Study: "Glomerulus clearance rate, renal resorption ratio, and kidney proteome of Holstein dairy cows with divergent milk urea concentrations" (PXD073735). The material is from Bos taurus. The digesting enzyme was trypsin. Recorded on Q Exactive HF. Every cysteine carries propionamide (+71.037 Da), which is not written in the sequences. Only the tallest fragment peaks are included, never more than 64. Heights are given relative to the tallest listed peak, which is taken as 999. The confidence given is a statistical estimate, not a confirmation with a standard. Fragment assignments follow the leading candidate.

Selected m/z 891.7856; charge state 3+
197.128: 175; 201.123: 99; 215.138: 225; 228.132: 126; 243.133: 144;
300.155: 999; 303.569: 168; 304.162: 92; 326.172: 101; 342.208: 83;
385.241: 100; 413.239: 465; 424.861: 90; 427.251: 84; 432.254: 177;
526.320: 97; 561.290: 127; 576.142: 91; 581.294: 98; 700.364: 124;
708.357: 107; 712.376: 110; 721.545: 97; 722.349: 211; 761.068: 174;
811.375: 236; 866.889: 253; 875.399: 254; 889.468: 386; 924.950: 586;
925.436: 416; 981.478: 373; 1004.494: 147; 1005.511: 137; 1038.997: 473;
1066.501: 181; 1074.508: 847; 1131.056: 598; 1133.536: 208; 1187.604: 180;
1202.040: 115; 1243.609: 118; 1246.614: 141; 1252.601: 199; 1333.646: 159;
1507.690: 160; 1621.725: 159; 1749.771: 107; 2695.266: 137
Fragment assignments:
mz,ion
304.16,y2 +ER
432.25,y3 +K
561.29,y4 +E
889.47,y7 +SQI
1004.49,y8 +D
1133.54,y9 +E
1246.61,y10 +L
1333.65,y11 +S
1507.69,y12 +C
1621.73,y13 +N
811.38,y13^2
1749.77,y14 +Q
875.40,y14^2
924.95,y15^2 +V
981.48,y16^2 +I
1039.00,y17^2 +D
1074.51,y18^2 +A
1131.06,y19^2 +L
1187.60,y20^2 +L
300.16,b3 +AVE
413.24,b4 +L
526.32,b5 +L
712.38,b7 +AD
866.89,y14-17^2
1243.61,y21-17^2
385.24,a4
201.12,SL internal
215.14,EL-28 internal
228.13,VQ internal
243.13,EL internal
427.25,ELLA internal
Best candidate: AVELLADIVQNCSLEDSQIEKER
Chance of being right: 99%
Competing matches: none found
Modified residues: only the fixed ones | Chemical formula: C112H189N31O42S | Monoisotopic mass: 2672.3327 Da | Explained intensity: 75% | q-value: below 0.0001 | From protein: Cytochrome b-c1 complex subunit 1, mitochondrial (UQCRC1, P31800) | Location: 143-165 | Organism: Bos taurus | Measured neutral mass: 2672.335 Da | Stretches of unproven order: A1-E3, S17-I19, E22-R23